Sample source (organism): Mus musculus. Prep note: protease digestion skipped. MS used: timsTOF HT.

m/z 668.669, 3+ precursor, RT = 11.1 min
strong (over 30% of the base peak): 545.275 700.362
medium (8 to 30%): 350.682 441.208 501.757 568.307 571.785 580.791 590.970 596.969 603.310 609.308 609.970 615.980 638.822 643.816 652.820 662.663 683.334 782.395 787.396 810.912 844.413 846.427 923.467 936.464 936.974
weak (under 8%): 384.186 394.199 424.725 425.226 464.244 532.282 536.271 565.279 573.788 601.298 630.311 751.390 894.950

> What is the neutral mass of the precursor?
2002.985 Da [(m/z − 1.00728) × 3].

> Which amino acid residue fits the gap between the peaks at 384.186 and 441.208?
gap=57.022; residue=glycine (G); residue mass=57.021

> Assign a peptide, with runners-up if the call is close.
ASGPAGPRGPPGSAGSPGKDGLN
Posterior probability: 99%

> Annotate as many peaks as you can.
350.682 y7++ | 384.186 b5 | 394.199 y8++ | 424.725 b10++ | 425.226 b10++ M+1 | 441.208 b6 | 464.244 b11-H2O++ | 501.757 b12++ | 536.271 b13-H2O++ | 545.275 b13++ | 568.307 internal-PGKDGL | 571.785 b14-H2O++ | 580.791 b14++ | 596.969 y20+++ | 603.310 y6 | 609.308 b15++ | 615.980 y21+++ | 643.816 b16-H2O++ | 652.820 b16++ | 662.663 p-H2O+++ | 683.334 y7-NH3 | 700.362 y7 | 751.390 b9 | 782.395 y17++ | 787.396 y8 | 810.912 y18++ | 844.413 y9 | 846.427 y19++ | 894.950 y20++ | 923.467 y21++ | 936.464 b22++